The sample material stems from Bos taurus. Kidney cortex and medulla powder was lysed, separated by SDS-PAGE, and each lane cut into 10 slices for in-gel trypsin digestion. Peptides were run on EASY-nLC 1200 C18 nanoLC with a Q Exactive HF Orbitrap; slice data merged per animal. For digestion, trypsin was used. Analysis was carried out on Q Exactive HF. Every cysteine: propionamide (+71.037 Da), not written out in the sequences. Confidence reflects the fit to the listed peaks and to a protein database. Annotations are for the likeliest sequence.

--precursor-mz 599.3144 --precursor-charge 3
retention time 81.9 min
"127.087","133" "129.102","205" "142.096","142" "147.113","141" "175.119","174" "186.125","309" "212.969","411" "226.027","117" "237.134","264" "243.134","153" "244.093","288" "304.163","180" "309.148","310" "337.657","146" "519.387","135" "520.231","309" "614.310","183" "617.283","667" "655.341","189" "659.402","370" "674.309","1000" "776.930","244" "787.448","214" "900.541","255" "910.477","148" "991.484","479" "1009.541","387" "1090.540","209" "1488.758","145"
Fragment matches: 175.119 y(1), 304.163 y(2), 520.231 y(4), 617.283 y(5), 309.148 y(5)++, 674.309 y(6), 337.657 y(6)++, 991.484 y(9), 1090.540 y(10), 614.310 y(11)++, 776.930 y(14)++, 244.093 b(3), 1009.541 b(10), 655.341 y(12)-NH3++, 787.448 b(8)-H2O, 237.134 internal VH, 243.134 internal EL
Best match: GGELLVHVGFLGPSEER
Confidence in the match: almost certain, 99%
PTMs: none
Chemical formula: C80H126N22O25
Calculated mass: 1794.9264 Da
Explained intensity: 68%
From protein: Angiotensin II receptor associated protein (AGTRAP, F6R2U7)
Position in protein: 180-196
Measured neutral mass: 1794.921 Da
Order not shown by the fragments: G1-E3, L4-V6, G9-F10, S14-E15